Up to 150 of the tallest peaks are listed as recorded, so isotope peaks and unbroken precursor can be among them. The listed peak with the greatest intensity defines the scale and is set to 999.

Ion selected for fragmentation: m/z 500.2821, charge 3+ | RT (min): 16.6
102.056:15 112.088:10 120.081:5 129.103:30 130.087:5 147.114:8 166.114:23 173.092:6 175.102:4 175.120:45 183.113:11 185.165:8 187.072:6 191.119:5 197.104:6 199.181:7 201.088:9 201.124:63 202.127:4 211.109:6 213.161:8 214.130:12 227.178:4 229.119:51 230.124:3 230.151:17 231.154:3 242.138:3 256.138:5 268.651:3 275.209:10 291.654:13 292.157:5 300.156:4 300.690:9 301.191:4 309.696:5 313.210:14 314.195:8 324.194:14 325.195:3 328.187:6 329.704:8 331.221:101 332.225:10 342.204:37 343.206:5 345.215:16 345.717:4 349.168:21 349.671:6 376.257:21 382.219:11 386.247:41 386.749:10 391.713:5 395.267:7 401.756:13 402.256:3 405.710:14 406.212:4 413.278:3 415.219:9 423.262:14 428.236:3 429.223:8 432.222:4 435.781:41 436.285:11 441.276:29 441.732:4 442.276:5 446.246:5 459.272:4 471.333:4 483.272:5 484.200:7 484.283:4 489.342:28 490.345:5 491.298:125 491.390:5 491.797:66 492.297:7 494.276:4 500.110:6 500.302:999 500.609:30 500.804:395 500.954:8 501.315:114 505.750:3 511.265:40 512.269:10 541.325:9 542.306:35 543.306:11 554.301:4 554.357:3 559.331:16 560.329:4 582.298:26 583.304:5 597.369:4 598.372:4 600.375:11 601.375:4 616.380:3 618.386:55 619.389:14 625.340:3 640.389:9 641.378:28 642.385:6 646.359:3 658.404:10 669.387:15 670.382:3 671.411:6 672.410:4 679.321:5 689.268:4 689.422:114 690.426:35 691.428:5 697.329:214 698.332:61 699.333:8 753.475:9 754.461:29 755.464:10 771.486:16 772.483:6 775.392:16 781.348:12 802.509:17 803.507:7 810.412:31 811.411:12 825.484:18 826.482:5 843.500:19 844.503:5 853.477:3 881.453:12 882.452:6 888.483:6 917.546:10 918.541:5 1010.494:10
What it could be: {"GRPAEADIAELTKK": "almost certain"}
Modified residues: none
Elemental formula: C64H111N19O22
Bonds covered: 11 of 13
Neutral mass: 1497.824 Da
Stretches of unproven order: G1-R2, P3-A4
Fragment assignments:
E immonium: 102.06
R-NH3 immonium: 112.09
y1-H2O: 129.10
y1-NH3: 130.09
y1: 147.11
int. AE-CO: 173.09
int. AD: 187.07
b2-NH3: 197.10
int. AE: 201.09
b2: 214.13
int. TK: 230.15
int. TK iso1: 231.15
b5++: 256.14
y2: 275.21
b6++: 291.65
b6++ iso1: 292.16
int. ADI: 300.16
y5-H2O++: 300.69
y5-H2O++ iso1: 301.19
y5++: 309.70
y6++: 345.22
y6++ iso1: 345.72
b7++: 349.17
b7++ iso1: 349.67
y3: 376.26
b4: 382.22
y7++: 401.76
y7++ iso1: 402.26
b8++: 405.71
b8++ iso1: 406.21
int. AELT: 415.22
b9-H2O++: 432.22
y8++: 459.27
y4-H2O: 471.33
a5: 483.27
y4: 489.34
y4 iso1: 490.35
prec-H2O+++: 494.28
b10++: 505.75
b5: 511.27
b5 iso1: 512.27
b6: 582.30
b6 iso1: 583.30
y5-H2O: 600.38
y5-H2O iso1: 601.38
y5: 618.39
y5 iso1: 619.39
y6-H2O: 671.41
y6-H2O iso1: 672.41
b7-H2O: 679.32
y6: 689.42
y6 iso1: 690.43
y6 iso2: 691.43
b7: 697.33
b7 iso1: 698.33
b7 iso2: 699.33
y7: 802.51
y7 iso1: 803.51
b8: 810.41
b8 iso1: 811.41
b9: 881.45
b9 iso1: 882.45
b10: 1010.49
Probable second peptide in the scan: EVLVLDRR [z=2] - y1 175.12, b2 229.12, y2 331.22, b3 342.20, b4 441.28, y3 446.25, b5 554.36, y4 559.33, y5 658.40, b6 669.39, y6 771.49, b7 825.48

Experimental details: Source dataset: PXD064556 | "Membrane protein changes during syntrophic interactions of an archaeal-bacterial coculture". Species in the dataset: Nitratidesulfovibrio vulgaris str. Hildenborough and Methanococcus maripaludis S2. Sample details: material: whole cells; medium: CCMA medium, anaerobic, 37 °C; time: stationary phase. Digestion enzyme: trypsin. For these measurements the instrument was Orbitrap Exploris 480 and fragmentation was done by HCD.